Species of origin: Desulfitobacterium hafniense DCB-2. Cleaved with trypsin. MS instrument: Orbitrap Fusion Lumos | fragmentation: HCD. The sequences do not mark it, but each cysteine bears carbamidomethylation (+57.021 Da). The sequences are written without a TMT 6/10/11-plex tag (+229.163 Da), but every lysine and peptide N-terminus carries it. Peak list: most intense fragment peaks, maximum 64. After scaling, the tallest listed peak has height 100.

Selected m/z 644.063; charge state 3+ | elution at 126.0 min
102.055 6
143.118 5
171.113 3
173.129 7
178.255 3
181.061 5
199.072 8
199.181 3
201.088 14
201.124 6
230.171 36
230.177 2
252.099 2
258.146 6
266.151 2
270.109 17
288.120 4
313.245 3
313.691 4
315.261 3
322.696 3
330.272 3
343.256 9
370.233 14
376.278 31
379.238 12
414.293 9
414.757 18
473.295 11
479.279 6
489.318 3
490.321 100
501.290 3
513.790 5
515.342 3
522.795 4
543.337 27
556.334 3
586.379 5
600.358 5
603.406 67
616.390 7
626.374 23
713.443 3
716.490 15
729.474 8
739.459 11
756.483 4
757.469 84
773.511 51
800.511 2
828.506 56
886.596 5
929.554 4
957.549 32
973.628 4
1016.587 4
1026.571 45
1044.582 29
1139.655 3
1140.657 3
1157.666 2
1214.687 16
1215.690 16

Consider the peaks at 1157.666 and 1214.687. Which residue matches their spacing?
The residue mass of glycine (G) is 57.021, which matches the gap of 57.021.

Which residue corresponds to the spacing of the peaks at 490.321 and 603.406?
Taking the difference yields 113.085, in agreement with leucine or isoleucine (L/I), residue mass 113.084.

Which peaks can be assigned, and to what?
376.278 is y1 +K | 490.321 is y2 +N | 603.406 is y3 +L | 716.490 is y4 +L | 773.511 is y5 +G | 886.596 is y6 +L | 973.628 is y7 +S | 343.256 is b1 +L | 414.293 is b2 +A | 543.337 is b3 +E | 757.469 is b5 +TL | 828.506 is b6 +A | 957.549 is b7 +E | 1044.582 is b8 +S | 1157.666 is b9 +L | 1214.687 is b10 +G | 473.295 is y2-NH3 | 586.379 is y3-NH3 | 756.483 is y5-NH3 | 626.374 is b4-H2O | 739.459 is b5-H2O | 1026.571 is b8-H2O | 1139.655 is b9-H2O | 315.261 is a1 | 515.342 is a3 | 729.474 is a5 | 800.511 is a6 | 929.554 is a7 | 1016.587 is a8 | 143.118 is int. LG-CO | 171.113 is int. LG | 173.129 is int. SL-CO | 201.088 is int. AE | 201.124 is int. SL | 258.146 is int. SLG | 270.109 is int. AES-H2O | 288.120 is int. AES | 102.055 is imm(E) | 230.171 is whole tag | 1140.657 is b9-H2O iso1 | 1215.690 is b10 iso1

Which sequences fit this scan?
1) LAETLAESLGLLNK (0.99)

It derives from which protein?
VanW family protein (Dhaf_4437, B8FVP0), residues 135 to 148.

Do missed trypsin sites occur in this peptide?
There are none.